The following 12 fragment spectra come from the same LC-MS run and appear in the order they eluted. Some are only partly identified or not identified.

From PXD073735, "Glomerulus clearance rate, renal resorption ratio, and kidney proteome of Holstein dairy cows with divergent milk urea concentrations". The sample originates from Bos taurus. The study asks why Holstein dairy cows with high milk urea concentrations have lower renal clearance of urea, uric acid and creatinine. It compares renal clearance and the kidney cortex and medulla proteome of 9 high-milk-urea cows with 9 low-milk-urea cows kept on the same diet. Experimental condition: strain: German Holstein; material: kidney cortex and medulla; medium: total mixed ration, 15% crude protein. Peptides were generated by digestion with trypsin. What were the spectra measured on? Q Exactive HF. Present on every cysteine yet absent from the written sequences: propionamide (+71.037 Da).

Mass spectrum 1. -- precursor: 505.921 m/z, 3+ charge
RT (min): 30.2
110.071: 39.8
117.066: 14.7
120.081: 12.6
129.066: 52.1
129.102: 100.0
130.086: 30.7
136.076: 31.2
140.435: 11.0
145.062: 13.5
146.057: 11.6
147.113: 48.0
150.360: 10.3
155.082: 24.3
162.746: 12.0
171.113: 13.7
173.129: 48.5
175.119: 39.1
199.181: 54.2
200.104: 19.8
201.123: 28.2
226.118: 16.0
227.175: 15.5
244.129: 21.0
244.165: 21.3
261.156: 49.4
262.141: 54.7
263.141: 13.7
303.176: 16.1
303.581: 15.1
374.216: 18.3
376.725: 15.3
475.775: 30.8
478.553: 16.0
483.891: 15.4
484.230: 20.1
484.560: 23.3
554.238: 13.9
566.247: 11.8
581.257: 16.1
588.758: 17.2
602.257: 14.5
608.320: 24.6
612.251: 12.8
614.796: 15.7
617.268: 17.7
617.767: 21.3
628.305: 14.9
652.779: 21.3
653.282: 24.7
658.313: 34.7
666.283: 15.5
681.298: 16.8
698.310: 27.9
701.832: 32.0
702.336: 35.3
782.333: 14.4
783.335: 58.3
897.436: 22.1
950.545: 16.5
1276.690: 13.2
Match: LSSM[+31.9898]DPTHAALVNK, probability 90%
Explained intensity: 38%; Backbone bonds with an ion: 7 of 13
Labelled peaks: 110.071: Imm-H | 129.102: y1-H2O | 130.086: y1-NH3 | 147.113: y1 | 173.129: a2 | 201.123: b2 | 244.129: y2-NH3 | 261.156: y2 | 376.725: y7++ | 475.775: y9++ | 614.796: y11++ | 628.305: b12++ | 658.313: y12++ | 701.832: y13++ | 702.336: y13++ 13C | 950.545: y9

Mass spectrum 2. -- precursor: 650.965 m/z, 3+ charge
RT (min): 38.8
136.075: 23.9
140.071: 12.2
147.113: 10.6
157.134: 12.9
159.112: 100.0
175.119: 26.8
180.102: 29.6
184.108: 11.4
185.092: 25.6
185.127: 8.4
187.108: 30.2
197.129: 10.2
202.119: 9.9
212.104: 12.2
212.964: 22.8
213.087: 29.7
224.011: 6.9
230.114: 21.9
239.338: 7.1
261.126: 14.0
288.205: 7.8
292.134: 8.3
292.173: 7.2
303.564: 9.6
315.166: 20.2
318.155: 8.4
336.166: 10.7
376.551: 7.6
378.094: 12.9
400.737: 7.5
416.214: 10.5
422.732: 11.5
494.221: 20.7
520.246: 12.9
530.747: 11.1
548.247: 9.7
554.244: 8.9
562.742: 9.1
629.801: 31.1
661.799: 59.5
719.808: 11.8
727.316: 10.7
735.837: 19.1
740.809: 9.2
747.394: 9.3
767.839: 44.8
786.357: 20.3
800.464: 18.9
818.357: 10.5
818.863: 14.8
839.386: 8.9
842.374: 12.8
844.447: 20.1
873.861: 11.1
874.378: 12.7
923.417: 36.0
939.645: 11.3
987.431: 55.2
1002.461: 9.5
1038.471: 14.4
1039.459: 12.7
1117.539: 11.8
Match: SVQTPDPTHPYGFSNM[+15.9949]R with an M+1 precursor, probability 98%
Explained intensity: 61%; Backbone bonds with an ion: 9 of 16; Protein: Proton-coupled zinc antiporter SLC30A9, mitochondrial (SLC30A9, F1MDV2)
Labelled peaks: 136.075: Imm-Y | 159.112: a2 | 175.119: y1 | 185.092: internal-PD-CO | 187.108: b2 | 202.119: internal-QT-CO | 212.104: internal-QT-H2O | 213.087: internal-PD | 230.114: internal-QT | 315.166: b3 | 318.155: internal-PTH-H2O | 336.166: internal-PTH | 416.214: b4 | 494.221: y8++ | 530.747: b10++ | 548.247: internal-PDPTH | 554.244: y9-NH3++ | 562.742: y9++ | 629.801: y11-CH4SO++ | 661.799: y11++ | 727.316: y6 | 735.837: y13-CH4SO++ | 767.839: y13++ | 818.357: y14++ | 818.863: y14++ 13C | 923.417: y16-NH3++ | 987.431: y8

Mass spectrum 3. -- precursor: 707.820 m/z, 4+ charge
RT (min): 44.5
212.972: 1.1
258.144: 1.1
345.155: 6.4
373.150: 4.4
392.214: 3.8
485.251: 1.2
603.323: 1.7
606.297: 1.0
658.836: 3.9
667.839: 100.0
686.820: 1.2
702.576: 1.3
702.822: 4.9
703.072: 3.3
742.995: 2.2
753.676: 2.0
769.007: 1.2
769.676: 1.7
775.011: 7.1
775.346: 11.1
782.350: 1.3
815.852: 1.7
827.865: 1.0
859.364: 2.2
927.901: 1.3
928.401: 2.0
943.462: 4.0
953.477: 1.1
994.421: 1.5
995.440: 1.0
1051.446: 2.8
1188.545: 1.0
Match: QGGFLPGGGSLHSPM[+15.9949]TPHGPDANCFEK with an M+3 precursor, probability 75% / Q[+0.9840]GGFLPGGGSLHSPM[+15.9949]TPHGPDANCFEK with an M+2 precursor, probability 10% / something unlisted, probability 15%
The 1 Da shift has two readings: isotope or deamidation.
Protein: Homogentisate 1,2-dioxygenase (HGD, A0A3Q1N7G4)
Labelled peaks (first sequence): 258.144: y2-H2O | 373.150: b4-NH3 | 485.251: b5-H2O | 702.576: precursor-H2O++++ | 702.822: precursor-NH3++++ | 703.072: precursor-NH3++++ 13C | 775.011: y22+++ | 775.346: y22+++ 13C | 782.350: y6 | 815.852: y14++ | 859.364: y15++ | 927.901: y16++ | 928.401: y16++ 13C | 953.477: b11-H2O | 994.421: y8 | 1051.446: y9

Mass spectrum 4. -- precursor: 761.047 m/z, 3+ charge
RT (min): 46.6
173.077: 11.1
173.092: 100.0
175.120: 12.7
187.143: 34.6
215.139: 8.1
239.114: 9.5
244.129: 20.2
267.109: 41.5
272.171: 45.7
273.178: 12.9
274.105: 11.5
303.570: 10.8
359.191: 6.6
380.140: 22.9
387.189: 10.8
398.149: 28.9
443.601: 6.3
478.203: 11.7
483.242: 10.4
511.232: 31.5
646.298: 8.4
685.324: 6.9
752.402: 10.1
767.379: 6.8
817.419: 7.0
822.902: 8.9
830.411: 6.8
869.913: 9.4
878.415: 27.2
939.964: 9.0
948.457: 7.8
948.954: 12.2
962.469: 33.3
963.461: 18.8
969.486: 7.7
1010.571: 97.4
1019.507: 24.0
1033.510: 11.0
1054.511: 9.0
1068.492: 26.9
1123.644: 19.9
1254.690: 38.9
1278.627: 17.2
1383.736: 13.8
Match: ASDLVGSHTAEPLPDHQPAIAGP with an M+1 precursor, probability 90%
Explained intensity: 34%; Backbone bonds with an ion: 9 of 22; Protein: Methenyltetrahydrofolate synthase domain-containing protein (MTHFSD, Q2KI24)
Labelled peaks: 173.092: y2 | 244.129: y3 | 274.105: b3 | 359.191: a4 | 387.189: b4 | 478.203: internal-PDHQ | 646.298: internal-PDHQPA | 767.379: b8 | 869.913: b17-NH3++ | 878.415: b17++ | 962.469: b19++ | 1054.511: b21++ | 1068.492: b11 | 1278.627: b13

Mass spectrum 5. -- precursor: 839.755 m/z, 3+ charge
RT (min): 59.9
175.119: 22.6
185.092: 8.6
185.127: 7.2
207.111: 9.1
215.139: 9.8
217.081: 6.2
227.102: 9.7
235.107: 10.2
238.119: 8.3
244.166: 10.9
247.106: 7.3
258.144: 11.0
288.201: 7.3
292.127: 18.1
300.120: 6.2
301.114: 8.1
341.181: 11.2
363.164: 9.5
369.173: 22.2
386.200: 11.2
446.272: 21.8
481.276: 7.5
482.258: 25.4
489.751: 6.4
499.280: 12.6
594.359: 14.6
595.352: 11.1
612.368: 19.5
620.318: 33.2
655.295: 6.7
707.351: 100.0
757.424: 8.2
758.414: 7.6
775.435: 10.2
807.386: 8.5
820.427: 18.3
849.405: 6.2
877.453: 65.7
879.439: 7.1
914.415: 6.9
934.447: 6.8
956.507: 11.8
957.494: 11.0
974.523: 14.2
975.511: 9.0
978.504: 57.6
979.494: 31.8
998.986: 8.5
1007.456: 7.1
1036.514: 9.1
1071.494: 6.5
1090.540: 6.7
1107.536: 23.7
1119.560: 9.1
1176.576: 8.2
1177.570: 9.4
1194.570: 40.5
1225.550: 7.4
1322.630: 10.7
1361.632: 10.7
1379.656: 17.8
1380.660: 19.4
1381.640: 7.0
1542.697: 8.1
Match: QTGVLLYQAYGQSETGISCGTLR with an M+1 precursor, probability 99%
Explained intensity: 80%; Backbone bonds with an ion: 18 of 22; Protein: Acyl-coenzyme A synthetase ACSM1, mitochondrial (ACSM1, Q9BEA2)
Labelled peaks: 175.119: y1 | 207.111: internal-AY-CO | 215.139: internal-TL | 217.081: internal-SE | 235.107: internal-AY | 258.144: internal-TGV | 288.201: y2 | 292.127: internal-YQ | 363.164: internal-YQA | 369.173: b4-NH3 | 386.200: b4 | 446.272: y4 | 481.276: b5-H2O | 482.258: b5-NH3 | 489.751: y9++ | 499.280: b5 | 594.359: b6-H2O | 595.352: b6-NH3 | 612.368: b6 | 620.318: y5 | 707.351: y6 | 757.424: b7-H2O | 758.414: b7-NH3 | 775.435: b7 | 807.386: y15++ | 820.427: y7 | 877.453: y8 | 956.507: b9-H2O | 957.494: b9-NH3 | 974.523: b9 | 978.504: y9 | 1090.540: y10-NH3 | 1107.536: y10 | 1119.560: b10-H2O | 1176.576: y11-H2O | 1177.570: b11-NH3 | 1194.570: y11 | 1322.630: y12 | 1361.632: y13-H2O | 1379.656: y13 | 1380.660: y13 13C | 1542.697: y14

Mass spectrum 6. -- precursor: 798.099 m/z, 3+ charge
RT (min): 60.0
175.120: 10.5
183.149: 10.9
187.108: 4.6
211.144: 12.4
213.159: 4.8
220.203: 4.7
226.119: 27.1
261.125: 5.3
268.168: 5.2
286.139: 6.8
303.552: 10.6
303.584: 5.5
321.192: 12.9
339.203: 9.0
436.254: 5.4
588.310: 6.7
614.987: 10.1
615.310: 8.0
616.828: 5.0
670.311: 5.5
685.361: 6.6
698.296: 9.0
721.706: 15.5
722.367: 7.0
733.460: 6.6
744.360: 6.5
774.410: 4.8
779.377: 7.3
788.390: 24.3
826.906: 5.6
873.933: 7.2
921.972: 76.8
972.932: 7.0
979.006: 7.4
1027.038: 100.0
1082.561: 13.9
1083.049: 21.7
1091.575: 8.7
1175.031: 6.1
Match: LPQPLPAVPEELTEATPNRYR with an M+1 precursor, probability 90%
Explained intensity: 60%; Backbone bonds with an ion: 6 of 20; Protein: Alpha-N-acetylglucosaminidase (NAGLU, G3MXZ7)
Labelled peaks: 175.120: y1 | 183.149: a2 | 211.144: b2 | 226.119: internal-PQ | 268.168: internal-PAV | 321.192: b3-H2O | 339.203: b3 | 436.254: b4 | 788.390: y13++ | 921.972: y16++ | 1027.038: y18++ | 1082.561: y19-NH3++

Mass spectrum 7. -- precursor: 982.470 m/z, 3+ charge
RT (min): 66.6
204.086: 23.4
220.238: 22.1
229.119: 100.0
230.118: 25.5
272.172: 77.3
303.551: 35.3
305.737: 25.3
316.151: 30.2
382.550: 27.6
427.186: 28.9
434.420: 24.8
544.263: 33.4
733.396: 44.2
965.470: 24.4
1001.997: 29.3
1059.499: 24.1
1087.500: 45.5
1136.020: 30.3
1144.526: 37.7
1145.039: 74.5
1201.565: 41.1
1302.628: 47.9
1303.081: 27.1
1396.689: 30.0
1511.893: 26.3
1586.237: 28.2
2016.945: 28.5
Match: VELSDIN[+0.9840]GDAGSNYINASYIDGFKEPR, probability 50% / VELSDINGDAGSNYINASYIDGFKEPR with an M+1 precursor, probability 35% / something unlisted, probability 15%
The 1 Da shift has two readings: isotope or deamidation.
Protein: Receptor-type tyrosine-protein phosphatase C (PTPRC, A0AAA9S9Q3)
Labelled peaks (first sequence): 229.119: b2 | 272.172: y2 | 316.151: internal-LSD | 544.263: b5 | 733.396: y6 | 1087.500: y20++ | 1136.020: y21-H2O++ | 1145.039: y21++ | 1201.565: y22++ | 1396.689: y12

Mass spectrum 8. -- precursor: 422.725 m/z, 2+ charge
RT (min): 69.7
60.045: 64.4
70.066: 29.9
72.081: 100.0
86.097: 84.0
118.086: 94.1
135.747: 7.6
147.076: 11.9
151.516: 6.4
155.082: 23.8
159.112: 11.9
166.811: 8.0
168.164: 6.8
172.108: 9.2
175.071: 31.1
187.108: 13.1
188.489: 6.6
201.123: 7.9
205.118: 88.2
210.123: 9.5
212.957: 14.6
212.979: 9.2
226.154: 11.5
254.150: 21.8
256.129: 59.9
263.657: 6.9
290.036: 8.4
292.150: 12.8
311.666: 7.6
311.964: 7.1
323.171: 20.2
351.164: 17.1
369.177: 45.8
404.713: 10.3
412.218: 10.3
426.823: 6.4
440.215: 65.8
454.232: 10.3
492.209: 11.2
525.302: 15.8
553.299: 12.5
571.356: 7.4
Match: PGVDALSSV, probability 99%
Explained intensity: 76%; Backbone bonds with an ion: 7 of 8; Protein: Phosphoglycerate kinase 1 (PGK1, Q3T0P6)
Labelled peaks: 60.045: Imm-S | 70.066: Imm-P | 72.081: Imm-V | 86.097: Imm-L/I | 118.086: y1 | 147.076: internal-SS-CO | 155.082: b2 | 175.071: internal-SS | 187.108: y2-H2O | 201.123: internal-LS | 205.118: y2 | 226.154: a3 | 254.150: b3 | 292.150: y3 | 351.164: b4-H2O | 369.177: b4 | 412.218: a5 | 440.215: b5 | 525.302: a6 | 553.299: b6

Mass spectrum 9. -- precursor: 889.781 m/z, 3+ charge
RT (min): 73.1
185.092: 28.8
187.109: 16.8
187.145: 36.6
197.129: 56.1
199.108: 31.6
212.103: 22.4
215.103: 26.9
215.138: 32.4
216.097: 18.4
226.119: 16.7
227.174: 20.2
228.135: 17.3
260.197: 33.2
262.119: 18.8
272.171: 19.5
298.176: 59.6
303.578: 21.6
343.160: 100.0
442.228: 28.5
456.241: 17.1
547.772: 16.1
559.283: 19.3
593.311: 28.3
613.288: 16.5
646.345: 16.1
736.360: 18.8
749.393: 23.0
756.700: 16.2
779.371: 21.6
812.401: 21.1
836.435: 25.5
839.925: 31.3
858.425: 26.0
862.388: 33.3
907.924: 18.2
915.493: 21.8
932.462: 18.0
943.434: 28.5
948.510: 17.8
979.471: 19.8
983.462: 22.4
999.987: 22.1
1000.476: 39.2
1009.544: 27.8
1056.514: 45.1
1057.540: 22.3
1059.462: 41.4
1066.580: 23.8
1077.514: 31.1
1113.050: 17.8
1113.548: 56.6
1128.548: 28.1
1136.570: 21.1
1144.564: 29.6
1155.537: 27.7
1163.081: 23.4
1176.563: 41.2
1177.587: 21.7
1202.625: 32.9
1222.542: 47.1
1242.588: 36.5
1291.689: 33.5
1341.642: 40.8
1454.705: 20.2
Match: VDQVIILYSGDKIYDDYYQDLK with an M+1 precursor, probability 90%
Explained intensity: 26%; Backbone bonds with an ion: 9 of 21; Protein: Coxsackievirus and adenovirus receptor homolog (CXADR, Q8WMV3)
Labelled peaks: 187.109: a2 | 215.103: b2 | 260.197: y2 | 343.160: b3 | 442.228: b4 | 943.434: y15++ | 999.987: y16++ | 1056.514: y17++ | 1059.462: y8 | 1113.050: y18++ | 1113.548: y18++ 13C | 1222.542: y9

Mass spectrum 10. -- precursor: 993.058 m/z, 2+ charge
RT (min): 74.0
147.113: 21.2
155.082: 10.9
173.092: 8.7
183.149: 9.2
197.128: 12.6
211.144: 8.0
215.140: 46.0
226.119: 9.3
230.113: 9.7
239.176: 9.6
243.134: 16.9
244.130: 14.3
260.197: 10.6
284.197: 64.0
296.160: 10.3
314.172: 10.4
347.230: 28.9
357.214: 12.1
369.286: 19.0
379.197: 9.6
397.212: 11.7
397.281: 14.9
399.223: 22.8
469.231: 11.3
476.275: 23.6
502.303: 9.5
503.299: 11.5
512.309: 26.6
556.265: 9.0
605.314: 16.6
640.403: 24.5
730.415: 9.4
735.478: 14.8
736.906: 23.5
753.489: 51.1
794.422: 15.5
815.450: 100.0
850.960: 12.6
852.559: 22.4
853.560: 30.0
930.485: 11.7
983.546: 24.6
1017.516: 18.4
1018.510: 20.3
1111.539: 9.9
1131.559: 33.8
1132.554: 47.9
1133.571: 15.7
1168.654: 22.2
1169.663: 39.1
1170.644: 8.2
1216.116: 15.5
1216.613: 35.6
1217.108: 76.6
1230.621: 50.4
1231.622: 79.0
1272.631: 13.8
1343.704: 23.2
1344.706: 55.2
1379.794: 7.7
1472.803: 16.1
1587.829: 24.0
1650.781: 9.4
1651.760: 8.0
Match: LGIIDKIVNSDPIEESIK with an M+2 precursor, probability 80% / LGIIDKIVN[+0.9840]SDPIEESIK with an M+1 precursor, probability 20%
The 1 Da shift has two readings: isotope or deamidation.
Protein: Peroxisomal bifunctional enzyme (EHHADH, A0AAA9SND8)
Labelled peaks (first sequence): 147.113: y1 | 183.149: internal-PI-CO | 211.144: internal-PI | 215.140: internal-IE-CO | 243.134: internal-IE | 244.130: internal-DK | 260.197: y2 | 284.197: b3 | 347.230: y3 | 357.214: internal-IDK | 369.286: a4 | 397.281: b4 | 399.223: internal-GIID | 469.231: internal-PIEE | 476.275: y4 | 512.309: b5 | 556.265: internal-PIEES | 605.314: y5 | 640.403: b6 | 735.478: b7-H2O | 753.489: b7 | 815.450: y7 | 852.559: b8 | 853.560: b8 13C | 930.485: y8 | 983.546: precursor-NH3++ | 1017.516: y9 | 1131.559: y10 | 1132.554: y10 13C | 1168.654: b11 | 1169.663: b11 13C | 1230.621: y11 | 1231.622: y11 13C | 1343.704: y12 | 1344.706: y12 13C

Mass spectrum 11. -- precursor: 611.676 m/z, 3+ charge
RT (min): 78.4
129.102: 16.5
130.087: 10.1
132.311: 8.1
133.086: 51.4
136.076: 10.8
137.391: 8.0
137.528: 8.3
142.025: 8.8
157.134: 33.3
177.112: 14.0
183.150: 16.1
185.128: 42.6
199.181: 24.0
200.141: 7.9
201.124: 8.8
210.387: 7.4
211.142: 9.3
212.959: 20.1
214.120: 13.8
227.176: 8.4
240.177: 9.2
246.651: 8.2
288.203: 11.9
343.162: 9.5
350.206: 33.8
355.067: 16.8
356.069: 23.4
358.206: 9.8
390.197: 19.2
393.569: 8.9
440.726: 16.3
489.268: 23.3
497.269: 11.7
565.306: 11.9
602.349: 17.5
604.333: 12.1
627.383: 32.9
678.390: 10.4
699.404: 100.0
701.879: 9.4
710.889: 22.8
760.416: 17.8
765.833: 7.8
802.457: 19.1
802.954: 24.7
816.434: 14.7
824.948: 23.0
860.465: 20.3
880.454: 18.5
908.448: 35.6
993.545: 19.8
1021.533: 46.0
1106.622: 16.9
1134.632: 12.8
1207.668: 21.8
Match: no reliable match

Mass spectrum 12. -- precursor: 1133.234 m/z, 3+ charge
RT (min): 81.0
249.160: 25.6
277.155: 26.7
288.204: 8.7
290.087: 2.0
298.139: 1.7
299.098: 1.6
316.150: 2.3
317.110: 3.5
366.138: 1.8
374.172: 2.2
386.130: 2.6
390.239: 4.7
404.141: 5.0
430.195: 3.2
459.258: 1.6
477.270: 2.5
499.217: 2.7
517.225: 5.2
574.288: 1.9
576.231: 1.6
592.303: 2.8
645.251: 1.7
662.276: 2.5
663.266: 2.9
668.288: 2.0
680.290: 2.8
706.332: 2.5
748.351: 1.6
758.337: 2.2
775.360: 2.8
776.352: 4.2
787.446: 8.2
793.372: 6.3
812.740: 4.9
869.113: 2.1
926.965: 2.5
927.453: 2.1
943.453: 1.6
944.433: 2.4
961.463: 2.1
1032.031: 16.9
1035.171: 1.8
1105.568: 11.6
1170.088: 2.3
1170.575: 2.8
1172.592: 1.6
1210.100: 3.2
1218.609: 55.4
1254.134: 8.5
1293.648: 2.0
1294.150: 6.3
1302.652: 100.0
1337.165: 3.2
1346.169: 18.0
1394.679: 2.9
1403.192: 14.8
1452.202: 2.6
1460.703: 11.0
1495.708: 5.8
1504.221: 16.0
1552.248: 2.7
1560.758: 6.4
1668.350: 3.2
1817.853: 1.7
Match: YILSDNSPAPEFPLSYLTSENRDIWAELR with an M+1 precursor, probability 99%
Explained intensity: 89%; Backbone bonds with an ion: 14 of 28; Protein: Carnitine O-palmitoyltransferase 2, mitochondrial (CPT2, Q2KJB7)
Labelled peaks: 249.160: a2 | 277.155: b2 | 288.204: y2 | 298.139: internal-APE | 299.098: internal-SDN-H2O | 316.150: internal-LSD | 317.110: internal-SDN | 374.172: internal-PEF | 390.239: b3 | 404.141: internal-SDNS | 430.195: internal-LSDN | 459.258: b4-H2O | 477.270: b4 | 574.288: b5-H2O | 592.303: b5 | 706.332: b6 | 775.360: b7-H2O | 776.352: b7-NH3 | 787.446: y6 | 793.372: b7 | 926.965: y15++ | 943.453: b9-H2O | 944.433: b9-NH3 | 961.463: b9 | 1032.031: y17++ | 1105.568: y18++ | 1170.088: y19++ | 1210.100: y20-NH3++ | 1218.609: y20++ | 1254.134: y21++ | 1293.648: y22-H2O++ | 1294.150: y22-NH3++ | 1302.652: y22++ | 1337.165: y23-H2O++ | 1346.169: y23++ | 1394.679: y24-NH3++ | 1403.192: y24++ | 1452.202: y25-NH3++ | 1460.703: y25++ | 1495.708: y26-NH3++ | 1504.221: y26++ | 1552.248: y27-NH3++ | 1560.758: y27++